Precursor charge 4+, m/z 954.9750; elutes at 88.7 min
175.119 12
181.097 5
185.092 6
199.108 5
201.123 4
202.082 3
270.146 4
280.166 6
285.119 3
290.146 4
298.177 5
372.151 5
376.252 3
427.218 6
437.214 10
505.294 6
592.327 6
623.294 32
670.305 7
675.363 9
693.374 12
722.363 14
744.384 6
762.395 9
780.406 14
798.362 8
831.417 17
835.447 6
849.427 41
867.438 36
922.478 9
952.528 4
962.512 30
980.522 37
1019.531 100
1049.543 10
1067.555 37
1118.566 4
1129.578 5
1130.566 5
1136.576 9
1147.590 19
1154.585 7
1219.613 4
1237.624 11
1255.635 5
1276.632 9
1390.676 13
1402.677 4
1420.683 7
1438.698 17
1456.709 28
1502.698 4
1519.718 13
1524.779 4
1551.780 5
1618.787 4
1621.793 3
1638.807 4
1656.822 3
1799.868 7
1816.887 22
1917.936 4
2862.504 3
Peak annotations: y1+ at 175.119; int TP-H2O at 181.097; int PS at 185.092; int TP at 199.108; int SI at 201.123; int NS at 202.082; int PTV-H2O at 280.166; y2+ at 290.146; int PTV at 298.177; int NEQ at 372.151; b1+ at 376.252; int PTVE at 427.218; y3+ at 437.214; b2+ at 505.294; b3+ at 592.327; y4+ at 623.294; int PTVENE at 670.305; b4-H2O+ at 675.363; b4+ at 693.374; y5+ at 722.363; b5-H2O+ at 762.395; b5+ at 780.406; y6+ at 835.447; b6-H2O+ at 849.427; b6+ at 867.438; y7+ at 922.478; a7+ at 952.528; b7-H2O+ at 962.512; b7+ at 980.522; y8+ at 1019.531; b8-H2O+ at 1049.543; b8+ at 1067.555; y9-H2O+ at 1129.578; y9-NH3+ at 1130.566; b9-H2O+ at 1136.576; y9+ at 1147.590; b9+ at 1154.585; b10-H2O+ at 1237.624; b10+ at 1255.635; y10+ at 1276.632; y11+ at 1390.676; b12-H2O+ at 1438.698; b12+ at 1456.709; y12-NH3+ at 1502.698; y12+ at 1519.718; b13-H2O+ at 1551.780; y13+ at 1618.787; b14-H2O+ at 1638.807; b14+ at 1656.822; y15-NH3+ at 1799.868; y15+ at 1816.887; y16+ at 1917.936
Shortlist:
  (+304.21)-AESTSSISSTNSLSAATTPTVENEQPSLVWFDR (confidence 99%)
Modifications: a TMTpro tag on the N-terminus; Formula: C157[13C]7H259N41[15N]2O61; Theoretical neutral mass: 3815.8662 Da; Cleavages seen: 27 of 32; Protein: SH3-containing GRB2-like protein 3-interacting protein 1 (Sgip1, P0DJJ3); Observed mass: 3815.871 Da

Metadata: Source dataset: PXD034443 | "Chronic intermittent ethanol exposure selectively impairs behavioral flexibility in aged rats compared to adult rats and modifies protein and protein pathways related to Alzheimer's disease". Sampled organism(s): Rattus norvegicus. Experimental condition: material: hippocampus; time: young adult (8 weeks old at start); tmt mix: ethanol gavage and water gavage rats; fraction: 18. Proteins were digested with trypsin. The instrument used was Q Exactive HF.